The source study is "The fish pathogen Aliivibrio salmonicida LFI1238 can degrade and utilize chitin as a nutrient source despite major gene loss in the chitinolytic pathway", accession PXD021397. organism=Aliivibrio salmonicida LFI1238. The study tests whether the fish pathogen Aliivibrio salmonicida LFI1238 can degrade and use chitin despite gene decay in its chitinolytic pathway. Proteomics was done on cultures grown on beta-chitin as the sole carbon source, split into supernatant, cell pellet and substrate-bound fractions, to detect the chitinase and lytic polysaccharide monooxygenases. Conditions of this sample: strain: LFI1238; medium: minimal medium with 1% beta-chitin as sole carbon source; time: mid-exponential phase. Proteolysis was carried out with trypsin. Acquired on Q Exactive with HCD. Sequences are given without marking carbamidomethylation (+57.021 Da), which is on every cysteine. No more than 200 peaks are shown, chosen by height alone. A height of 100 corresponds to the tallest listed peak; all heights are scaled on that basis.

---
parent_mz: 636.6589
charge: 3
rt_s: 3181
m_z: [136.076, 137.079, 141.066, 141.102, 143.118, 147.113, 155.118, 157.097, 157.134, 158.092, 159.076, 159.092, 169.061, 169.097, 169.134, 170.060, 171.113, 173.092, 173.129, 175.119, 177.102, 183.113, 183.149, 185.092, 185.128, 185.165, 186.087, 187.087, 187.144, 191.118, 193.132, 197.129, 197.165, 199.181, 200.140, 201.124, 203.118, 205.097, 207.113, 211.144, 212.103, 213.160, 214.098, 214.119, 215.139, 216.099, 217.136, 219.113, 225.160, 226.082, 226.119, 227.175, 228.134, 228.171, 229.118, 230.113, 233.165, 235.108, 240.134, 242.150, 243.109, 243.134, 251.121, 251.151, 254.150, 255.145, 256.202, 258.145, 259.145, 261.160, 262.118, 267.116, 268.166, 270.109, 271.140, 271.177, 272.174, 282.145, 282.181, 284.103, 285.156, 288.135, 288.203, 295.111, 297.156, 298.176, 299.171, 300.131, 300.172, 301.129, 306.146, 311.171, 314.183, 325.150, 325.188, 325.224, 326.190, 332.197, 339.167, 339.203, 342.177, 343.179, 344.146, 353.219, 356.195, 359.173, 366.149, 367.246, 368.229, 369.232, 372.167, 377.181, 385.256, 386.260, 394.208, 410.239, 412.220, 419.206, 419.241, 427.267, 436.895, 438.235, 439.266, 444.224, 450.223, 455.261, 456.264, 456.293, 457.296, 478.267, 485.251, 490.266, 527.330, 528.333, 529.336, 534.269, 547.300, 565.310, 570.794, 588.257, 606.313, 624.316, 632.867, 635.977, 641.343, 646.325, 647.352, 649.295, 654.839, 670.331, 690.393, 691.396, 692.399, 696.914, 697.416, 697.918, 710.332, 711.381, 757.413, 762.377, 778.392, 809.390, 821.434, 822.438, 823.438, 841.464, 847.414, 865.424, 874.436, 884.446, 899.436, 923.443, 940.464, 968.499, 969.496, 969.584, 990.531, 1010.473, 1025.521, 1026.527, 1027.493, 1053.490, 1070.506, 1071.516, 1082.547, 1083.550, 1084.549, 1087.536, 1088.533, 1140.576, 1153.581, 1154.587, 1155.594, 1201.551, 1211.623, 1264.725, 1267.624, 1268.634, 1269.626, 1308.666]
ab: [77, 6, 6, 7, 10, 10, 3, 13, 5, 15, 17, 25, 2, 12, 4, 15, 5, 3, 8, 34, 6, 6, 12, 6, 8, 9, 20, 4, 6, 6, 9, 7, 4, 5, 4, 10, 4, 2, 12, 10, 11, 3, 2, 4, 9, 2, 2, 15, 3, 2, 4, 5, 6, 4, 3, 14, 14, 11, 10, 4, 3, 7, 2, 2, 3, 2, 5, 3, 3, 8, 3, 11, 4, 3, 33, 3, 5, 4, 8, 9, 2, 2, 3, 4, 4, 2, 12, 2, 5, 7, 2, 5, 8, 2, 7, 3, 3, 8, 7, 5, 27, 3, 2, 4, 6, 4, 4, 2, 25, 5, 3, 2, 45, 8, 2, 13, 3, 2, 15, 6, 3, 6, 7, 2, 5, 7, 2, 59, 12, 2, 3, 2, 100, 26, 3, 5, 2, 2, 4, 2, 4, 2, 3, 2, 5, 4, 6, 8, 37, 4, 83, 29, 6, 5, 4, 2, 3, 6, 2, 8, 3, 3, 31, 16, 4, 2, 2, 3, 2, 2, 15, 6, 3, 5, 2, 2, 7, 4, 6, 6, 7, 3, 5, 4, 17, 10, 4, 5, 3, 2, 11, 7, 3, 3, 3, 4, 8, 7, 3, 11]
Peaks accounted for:
* 136.076 = immonium Y
* 137.079 = immonium Y 13C
* 141.102 = AP-CO internal
* 157.097 = b2
* 157.134 = AL-CO internal
* 158.092 = y1-NH3
* 159.092 = immonium W
* 169.097 = AP internal
* 175.119 = y1
* 177.102 = GF-CO internal
* 183.149 = PI-CO internal
* 185.128 = AL internal
* 186.087 = NA internal
* 193.132 = y3++
* 205.097 = GF internal
* 207.113 = YA-CO internal
* 211.144 = PI internal
* 214.119 = VN internal
* 235.108 = YA internal
* 240.134 = AAP internal
* 243.109 = NAG internal
* 262.118 = GGF internal
* 267.116 = MY-CO internal
* 271.140 = b3
* 271.177 = y2-NH3
* 272.174 = LW-CO internal
* 282.181 = API internal
* 285.156 = VNA internal
* 288.203 = y2
* 295.111 = MY internal
* 299.171 = NAL internal
* 300.131 = NAGG internal
* 300.172 = LW internal
* 301.129 = WN internal
* 306.146 = YAA internal
* 314.183 = a4
* 325.150 = b4-NH3
* 342.177 = b4
* 343.179 = b4 13C
* 353.219 = AAPI internal
* 366.149 = MYA internal
* 367.246 = y3-H2O
* 368.229 = y3-NH3
* 369.232 = y3-NH3 13C
* 372.167 = WNA internal
* 385.256 = y3
* 386.260 = y3 13C
* 427.267 = a5
* 438.235 = b5-NH3
* 439.266 = y4-NH3
* 455.261 = b5
* 456.264 = b5 13C
* 456.293 = y4
* 457.296 = y4 13C
* 485.251 = NALW internal
* 527.330 = y5
* 528.333 = y5 13C
* 529.336 = y5 13C2
* 624.316 = b6-NH3
* 641.343 = b6
* 690.393 = y6
* 691.396 = y6 13C
* 692.399 = y6 13C2
* 809.390 = b8-NH3
* 821.434 = y7
* 822.438 = y7 13C
* 823.438 = y7 13C2
* 865.424 = b9-H2O
* 923.443 = b10-NH3
* 940.464 = b10
* 968.499 = y8
* 969.496 = y8 13C
* 1025.521 = y9
* 1026.527 = y9 13C
* 1070.506 = b11-NH3
* 1071.516 = b11-NH3 13C
* 1082.547 = y10
* 1083.550 = y10 13C
* 1084.549 = y10 13C2
* 1087.536 = b11
* 1088.533 = b11 13C
* 1153.581 = y11
* 1154.587 = y11 13C
* 1155.594 = y11 13C2
* 1201.551 = b12-NH3
* 1267.624 = y12
* 1268.634 = y12 13C
Proposed sequence: GVNALWNAGGFMYAAPIR [near certain]
Monoisotopic mass: 1906.9512 Da
Bond coverage: 16 of 17
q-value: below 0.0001
Protein match: General L-amino acid-binding periplasmic protein (aapJ, B6EHS9)
Precursor neutral mass: 1906.955 Da
Residues the ladder does not order: G1-V2